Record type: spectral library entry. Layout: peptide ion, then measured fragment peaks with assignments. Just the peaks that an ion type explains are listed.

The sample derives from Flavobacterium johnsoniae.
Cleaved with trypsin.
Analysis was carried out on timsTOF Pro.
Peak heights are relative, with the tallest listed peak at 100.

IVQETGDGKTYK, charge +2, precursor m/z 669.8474
310.175 4 y(2)
341.215 11 b(3)
411.220 4 y(3)
499.747 12 y(9) 2+
539.312 8 y(4)
553.291 8 b(5)-H2O
554.761 34 y(10)-H2O 2+
563.782 47 y(10) 2+
571.306 7 b(5)
596.343 31 y(5)
660.840 10 prec-H2O 2+
711.372 12 y(6)
743.353 4 b(7)
768.385 20 y(7)
800.377 6 b(8)
869.437 17 y(8)
998.486 27 y(9)
1029.522 12 b(10)
1108.524 8 y(10)-H2O
1126.533 100 y(10)
1192.590 4 b(11)
Match confidence: very high

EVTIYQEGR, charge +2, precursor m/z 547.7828
229.120 6 b(2)
232.137 7 y(2)
330.165 4 b(3)
343.173 7 y(3)-H2O
489.232 9 y(4)
634.299 2 y(5)-H2O
652.306 100 y(5)
765.389 17 y(6)
866.433 31 y(7)
Match confidence: high

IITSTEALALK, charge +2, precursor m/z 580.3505
389.165 7 internal STEA
415.218 5 internal TEAL
444.315 5 y(4)
498.293 6 b(5)-H2O
515.361 6 y(5)
571.848 6 prec-NH3 2+
644.398 14 y(6)
698.367 11 b(7)-H2O
716.386 4 b(7)
745.445 15 y(7)
832.478 32 y(8)
916.512 5 y(9)-NH3
933.519 100 y(9)
1028.594 5 y(10)-H2O
1046.610 21 y(10)
Match confidence: very high

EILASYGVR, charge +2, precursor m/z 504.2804
215.136 10 a(2)
243.134 4 b(2)
331.205 2 y(3)
338.207 9 b(3)-H2O
383.212 4 y(7) 2+
494.271 47 y(4)
563.289 7 y(5)-H2O
581.302 64 y(5)
634.323 2 y(6)-H2O
635.320 3 y(6)-NH3
652.343 100 y(6)
747.404 4 y(7)-H2O
765.420 95 y(7)
Match confidence: very high